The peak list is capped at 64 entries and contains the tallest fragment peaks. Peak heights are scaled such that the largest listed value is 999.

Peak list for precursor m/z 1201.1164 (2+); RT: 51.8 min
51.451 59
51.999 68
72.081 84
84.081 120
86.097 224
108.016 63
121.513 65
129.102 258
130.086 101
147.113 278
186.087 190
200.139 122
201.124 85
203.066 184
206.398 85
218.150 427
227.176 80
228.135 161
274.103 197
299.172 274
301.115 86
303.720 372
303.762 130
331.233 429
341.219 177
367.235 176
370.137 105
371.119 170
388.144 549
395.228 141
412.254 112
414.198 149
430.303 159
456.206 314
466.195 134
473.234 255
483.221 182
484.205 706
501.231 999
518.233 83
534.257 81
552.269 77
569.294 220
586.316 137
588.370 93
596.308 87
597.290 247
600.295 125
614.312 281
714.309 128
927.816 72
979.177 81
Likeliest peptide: SDANLIVTNGADLDQTGQSAVLAK, 90%
Modified residues: none
Chemical formula: C100H169N29O39
Matched intensity: 76%
Bonds covered: 10 of 23
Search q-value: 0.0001
Order not fixed by the main ion series: S1-D2, V7-Q18, S19-A20
What each peak is: 72.081 [immonium V], 84.081 [immonium K-NH3], 86.097 [immonium L/I], 129.102 [y1-H2O], 130.086 [y1-NH3], 147.113 [y1], 186.087 [internal-AN], 200.139 [y2-H2O], 201.124 [y2-NH3], 203.066 [b2], 218.150 [y2], 227.176 [internal-LI], 228.135 [internal-NL], 274.103 [b3], 299.172 [internal-ANL], 301.115 [internal-DAN], 331.233 [y3], 341.219 [internal-NLI], 370.137 [b4-H2O], 371.119 [b4-NH3], 388.144 [b4], 412.254 [internal-ANLI], 414.198 [internal-DANL], 430.303 [y4], 473.234 [a5], 483.221 [b5-H2O], 484.205 [b5-NH3], 501.231 [b5], 586.316 [a6], 588.370 [y6], 596.308 [b6-H2O], 597.290 [b6-NH3], 614.312 [b6]

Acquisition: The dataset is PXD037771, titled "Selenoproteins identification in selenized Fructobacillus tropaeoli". Species of origin: Fructobacillus tropaeoli. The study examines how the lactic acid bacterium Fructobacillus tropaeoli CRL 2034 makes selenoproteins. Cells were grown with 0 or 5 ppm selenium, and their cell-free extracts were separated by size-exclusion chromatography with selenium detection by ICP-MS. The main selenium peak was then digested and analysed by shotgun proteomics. Conditions of this sample: strain: CRL 2034; material: cell-free extract; medium: MRSf; time: 24 h growth; extract: size-exclusion chromatography selenium peak fraction, trypsin digest. Digestion protease: trypsin. Instrument: Q Exactive HF, HCD.